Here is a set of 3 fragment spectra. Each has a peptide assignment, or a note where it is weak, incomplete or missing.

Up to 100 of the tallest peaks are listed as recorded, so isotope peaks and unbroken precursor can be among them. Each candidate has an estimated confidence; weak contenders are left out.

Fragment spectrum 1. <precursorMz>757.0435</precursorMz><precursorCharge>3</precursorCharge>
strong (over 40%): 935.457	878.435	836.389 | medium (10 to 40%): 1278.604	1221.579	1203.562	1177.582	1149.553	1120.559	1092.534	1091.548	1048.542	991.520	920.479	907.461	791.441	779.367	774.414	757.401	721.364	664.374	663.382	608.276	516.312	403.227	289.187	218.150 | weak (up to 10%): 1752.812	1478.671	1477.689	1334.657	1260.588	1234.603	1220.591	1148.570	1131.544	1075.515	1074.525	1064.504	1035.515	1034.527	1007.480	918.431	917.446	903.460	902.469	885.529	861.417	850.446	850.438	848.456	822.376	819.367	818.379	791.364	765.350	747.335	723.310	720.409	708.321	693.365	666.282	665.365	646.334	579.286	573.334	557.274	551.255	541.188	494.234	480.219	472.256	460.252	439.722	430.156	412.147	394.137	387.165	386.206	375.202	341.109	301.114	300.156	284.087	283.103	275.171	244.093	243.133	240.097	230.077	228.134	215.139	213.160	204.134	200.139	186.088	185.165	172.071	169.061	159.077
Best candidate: AFKNQEYSDHKEQFLVER with an M+1 precursor, favoured, 80%
Fragment annotation: 403.227 is y3; 516.312 is y4; 663.382 is y5; 791.441 is y6; 920.479 is y7; 1477.689 is b12; 1752.812 is b14; 386.206 is y3-NH3; 774.414 is y6-NH3; 902.469 is y7-H2O; 903.460 is y7-NH3

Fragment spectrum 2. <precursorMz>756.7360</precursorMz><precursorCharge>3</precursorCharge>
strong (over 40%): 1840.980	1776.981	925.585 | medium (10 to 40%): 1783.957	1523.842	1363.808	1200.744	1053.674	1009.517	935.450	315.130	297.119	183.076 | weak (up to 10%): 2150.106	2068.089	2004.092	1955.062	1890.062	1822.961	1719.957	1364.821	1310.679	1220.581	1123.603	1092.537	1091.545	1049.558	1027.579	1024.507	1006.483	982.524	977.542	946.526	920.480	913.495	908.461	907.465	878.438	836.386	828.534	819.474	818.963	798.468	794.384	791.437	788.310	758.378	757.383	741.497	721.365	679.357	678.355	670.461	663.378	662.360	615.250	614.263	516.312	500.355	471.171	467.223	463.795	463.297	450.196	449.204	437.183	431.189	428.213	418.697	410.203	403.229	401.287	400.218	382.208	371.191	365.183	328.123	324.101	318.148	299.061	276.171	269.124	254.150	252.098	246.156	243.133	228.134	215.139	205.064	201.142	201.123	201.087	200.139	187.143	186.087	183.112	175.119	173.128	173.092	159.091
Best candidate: EANIGMLC[Propionamide]YFKPSAGLVILR with an M+2 precursor, probable, 90%
Molecular formula: C103H168N26O27S2
Fragment annotation: 175.119 is y1; 401.287 is y3; 500.355 is y4; 670.461 is y6; 741.497 is y7; 828.534 is y8; 925.585 is y9; 463.297 is y9^2; 1053.674 is y10; 1200.744 is y11; 1363.808 is y12; 201.087 is b2; 315.130 is b3; 428.213 is b4; 183.076 is b2-H2O; 297.119 is b3-H2O; 410.203 is b4-H2O; 467.223 is b5-H2O; 173.092 is a2; 400.218 is a4; 463.795 is y9^2+i; 1364.821 is y12+i

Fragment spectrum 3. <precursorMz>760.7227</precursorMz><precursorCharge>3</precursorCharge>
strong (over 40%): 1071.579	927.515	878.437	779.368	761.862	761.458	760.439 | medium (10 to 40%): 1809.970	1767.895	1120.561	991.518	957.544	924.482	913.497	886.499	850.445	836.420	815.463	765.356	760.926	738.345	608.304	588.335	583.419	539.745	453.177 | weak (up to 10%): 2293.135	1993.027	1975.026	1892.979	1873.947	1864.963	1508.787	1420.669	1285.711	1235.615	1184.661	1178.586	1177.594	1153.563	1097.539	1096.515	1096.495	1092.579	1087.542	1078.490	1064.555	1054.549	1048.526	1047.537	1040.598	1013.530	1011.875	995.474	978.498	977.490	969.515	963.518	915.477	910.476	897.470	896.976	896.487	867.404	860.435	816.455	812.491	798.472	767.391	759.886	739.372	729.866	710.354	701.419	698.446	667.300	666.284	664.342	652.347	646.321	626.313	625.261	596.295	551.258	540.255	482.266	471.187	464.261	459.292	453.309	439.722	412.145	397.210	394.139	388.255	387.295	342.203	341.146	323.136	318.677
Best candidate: [Carbamidomethyl]-YSYPGIEQTLNAANLEAAVAK, favoured, 70%
Fragment annotation: 388.255 is y4; 459.292 is y5; 588.335 is y6; 701.419 is y7; 815.463 is y8; 886.499 is y9; 957.544 is y10; 1071.579 is y11; 1184.661 is y12; 1285.711 is y13; 1809.970 is y18; 471.187 is b3; 625.261 is b5; 738.345 is b6; 1096.495 is b9; 1054.549 is y11-NH3; 896.487 is y18-H2O^2; 896.976 is y18-NH3^2; 978.498 is y19-NH3^2; 453.177 is b3-H2O; 1078.490 is b9-H2O; 710.354 is a6; 397.210 is int(PGIE); 626.313 is int(PGIEQT); 897.470 is y18-NH3^2+i

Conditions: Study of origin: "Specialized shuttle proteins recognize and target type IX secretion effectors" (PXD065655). This sample is of Flavobacterium johnsoniae origin. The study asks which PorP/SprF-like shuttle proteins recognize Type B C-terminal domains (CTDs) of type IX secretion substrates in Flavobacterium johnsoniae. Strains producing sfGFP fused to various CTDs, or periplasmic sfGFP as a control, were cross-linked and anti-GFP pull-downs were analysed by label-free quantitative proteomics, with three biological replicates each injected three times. Conditions of this sample: strain: CJ1827 (streptomycin-resistant derivative of ATCC 17061); material: cell lysate; medium: Casitone Yeast Extract (CYE); extract: anti-GFP co-immunoprecipitation after DSSO cross-linking. Proteolysis was carried out with trypsin. Instrument: Q Exactive Plus. Fragment peaks have been charge-reduced to 1+ wherever their charge could be determined.